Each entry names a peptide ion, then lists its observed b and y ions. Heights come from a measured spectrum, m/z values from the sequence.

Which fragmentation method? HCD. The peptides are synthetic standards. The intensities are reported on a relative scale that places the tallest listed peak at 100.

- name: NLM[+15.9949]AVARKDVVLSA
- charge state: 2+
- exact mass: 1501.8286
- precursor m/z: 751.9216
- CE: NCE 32
Product m/z|relative abundance|assignment
177.087|48|y2
228.134|100|b2
290.171|27|y3
375.170|81|b3
446.207|47|b4
479.788|11|y9++
508.271|69|b9++
545.275|24|b5
557.805|56|b10++
607.340|53|b11++
638.358|16|y12++
663.882|21|b12++
707.398|18|b13++
772.413|18|b7
900.508|11|b8
958.568|35|y9
1015.535|31|b9
1057.636|31|y10
1114.604|27|b10
1128.674|55|y11
1213.672|24|b11
1275.709|21|y12
END

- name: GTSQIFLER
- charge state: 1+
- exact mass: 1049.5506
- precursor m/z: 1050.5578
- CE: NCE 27
Product m/z|relative abundance|assignment
175.119|100|y1
374.167|16|b4
417.246|6|y3
487.251|17|b5
564.314|13|y4
634.320|23|b6
677.398|8|y5
747.404|21|b7
805.457|9|y6
876.446|14|b8
END

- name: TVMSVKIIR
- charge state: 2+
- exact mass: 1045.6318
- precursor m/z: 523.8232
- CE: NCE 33
Product m/z|relative abundance|assignment
175.119|14|y1
201.123|39|b2
265.195|1|y4++
288.203|4|y2
314.729|2|y5++
332.164|3|b3
358.245|9|y6++
401.287|8|y3
419.196|2|b4
423.765|44|y7++
473.299|7|y8++
529.382|23|y4
628.450|13|y5
715.482|49|y6
759.443|2|b7
846.523|100|y7
945.591|2|y8
END

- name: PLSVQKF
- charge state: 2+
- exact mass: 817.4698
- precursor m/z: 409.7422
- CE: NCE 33
Product m/z|relative abundance|assignment
166.086|78|y1
211.144|64|b2
294.181|100|y2
298.176|49|b3
304.674|4|y5++
397.245|12|b4
422.240|22|y3
521.308|11|y4
525.303|11|b5
608.340|60|y5
721.424|33|y6
END

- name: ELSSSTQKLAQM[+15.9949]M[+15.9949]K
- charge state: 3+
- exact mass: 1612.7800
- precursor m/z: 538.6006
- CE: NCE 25
Product m/z|relative abundance|assignment
147.113|1|y1
243.134|8|b2
294.148|2|y2
320.643|2|y5++
377.185|1|y6++
441.184|3|y3
441.233|4|y7++
505.262|6|y8++
555.786|26|y9++
569.242|11|y4
599.302|48|y10++
605.278|2|b6
640.279|14|y5
642.818|43|y11++
686.334|100|y12++
742.876|3|y13++
753.363|4|y6
END

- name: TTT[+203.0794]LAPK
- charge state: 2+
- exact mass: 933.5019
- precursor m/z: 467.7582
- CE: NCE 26
Product m/z|relative abundance|assignment
147.113|5|y1
203.103|18|b2
244.166|100|y2
315.203|27|y3
417.234|15|y6++
428.287|14|y4
END

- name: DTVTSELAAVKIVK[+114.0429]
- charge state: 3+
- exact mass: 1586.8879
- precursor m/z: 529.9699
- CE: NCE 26
Product m/z|relative abundance|assignment
217.082|100|b2
261.156|87|y1
316.150|17|b3
360.224|24|y2
386.258|6|y6++
417.198|26|b4
421.777|6|y7++
473.308|11|y3
478.319|6|y8++
542.840|8|y9++
586.356|32|y10++
601.403|42|y4
636.880|99|y11++
686.414|70|y12++
700.472|39|y5
771.509|71|y6
842.546|83|y7
955.630|28|y8
1084.672|6|y9
1171.704|5|y10
END